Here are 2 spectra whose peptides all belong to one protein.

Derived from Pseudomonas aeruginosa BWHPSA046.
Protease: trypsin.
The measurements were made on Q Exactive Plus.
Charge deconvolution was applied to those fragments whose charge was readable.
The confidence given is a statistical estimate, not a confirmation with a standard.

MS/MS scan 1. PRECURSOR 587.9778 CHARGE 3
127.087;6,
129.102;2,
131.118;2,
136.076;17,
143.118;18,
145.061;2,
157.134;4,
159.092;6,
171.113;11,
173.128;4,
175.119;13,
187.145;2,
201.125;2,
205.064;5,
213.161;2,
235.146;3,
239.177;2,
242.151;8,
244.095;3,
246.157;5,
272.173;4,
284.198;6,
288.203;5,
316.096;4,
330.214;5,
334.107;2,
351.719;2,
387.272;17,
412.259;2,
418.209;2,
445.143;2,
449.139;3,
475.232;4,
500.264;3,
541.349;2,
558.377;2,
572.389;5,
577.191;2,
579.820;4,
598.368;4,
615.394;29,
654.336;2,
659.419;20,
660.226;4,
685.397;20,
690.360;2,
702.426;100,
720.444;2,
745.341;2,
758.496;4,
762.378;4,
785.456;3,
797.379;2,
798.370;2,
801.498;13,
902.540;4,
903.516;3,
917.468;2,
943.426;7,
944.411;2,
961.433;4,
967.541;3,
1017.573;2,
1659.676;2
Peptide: GLIQGM(+15.99)EDTVSGK(+43.01)VIR
Reliability: very likely
Peak labels: {"y6+": 702.426, "y5+": 615.394, "y6-NH3+": 685.397, "a2+": 143.118, "y3+": 387.272, "y1+": 175.119, "y7+": 801.498, "b2+": 171.113, "internal-IQ": 242.151, "b9-H2O+": 943.426, "b3+": 284.198, "y2+": 288.203, "internal-GM(+15.99)": 205.064, "b9+": 961.433, "internal-TV-CO": 173.128, "y8+": 902.540, "internal-GM(+15.99)E-H2O": 316.096, "y5-NH3+": 598.368, "y4+": 558.377, "internal-GM(+15.99)E": 334.107, "b4+": 412.259, "internal-VI": 213.161, "y4-NH3+": 541.349, "b9-NH3+": 944.411, "b7+": 745.341, "y9+": 1017.573, "y6++": 351.719, "internal-TV": 201.125, "internal-SG": 145.061}

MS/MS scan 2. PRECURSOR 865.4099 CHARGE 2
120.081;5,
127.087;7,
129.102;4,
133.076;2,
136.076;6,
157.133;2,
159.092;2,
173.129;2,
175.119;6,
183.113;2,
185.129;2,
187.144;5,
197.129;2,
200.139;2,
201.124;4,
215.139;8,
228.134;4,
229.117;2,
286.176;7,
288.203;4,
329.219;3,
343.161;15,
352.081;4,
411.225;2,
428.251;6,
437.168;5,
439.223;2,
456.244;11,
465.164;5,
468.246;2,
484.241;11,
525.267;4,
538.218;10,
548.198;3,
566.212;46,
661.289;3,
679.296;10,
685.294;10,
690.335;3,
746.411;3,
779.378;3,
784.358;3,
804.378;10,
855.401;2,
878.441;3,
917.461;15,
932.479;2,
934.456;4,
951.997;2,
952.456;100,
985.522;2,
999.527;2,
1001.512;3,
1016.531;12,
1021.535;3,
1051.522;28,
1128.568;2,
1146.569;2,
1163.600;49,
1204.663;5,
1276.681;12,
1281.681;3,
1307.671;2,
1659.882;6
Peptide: TLAC(+47.98)EIVPAVC(+57.02)GSSFK
Reliability: very likely
Peak labels: {"y9+": 952.456, "b5+": 566.212, "y10+": 1051.522, "y6+": 685.294, "a5+": 538.218, "b6+": 679.296, "b2+": 215.139, "b3+": 286.176, "b4+": 437.168, "a2+": 187.144, "immonium F": 120.081, "internal-LAC(+47.98)E": 465.164, "y1-H2O+": 129.102, "y5+": 525.267, "internal-AC(+47.98)E": 352.081, "b6-H2O+": 661.289, "b5-H2O+": 548.198, "y7+": 784.358, "y8+": 855.401, "internal-LA-CO": 157.133, "y4+": 468.246, "b2-H2O+": 197.129, "internal-LA": 185.129}

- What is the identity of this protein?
  Elongation factor G 1 (fusA, Q9HWD2).

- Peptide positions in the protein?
  TLACEIVPAVCGSSFK (256-271), GLIQGMEDTVSGKVIR (643-658).

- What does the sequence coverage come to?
  The covered part amounts to 32 of 706 residues (5%).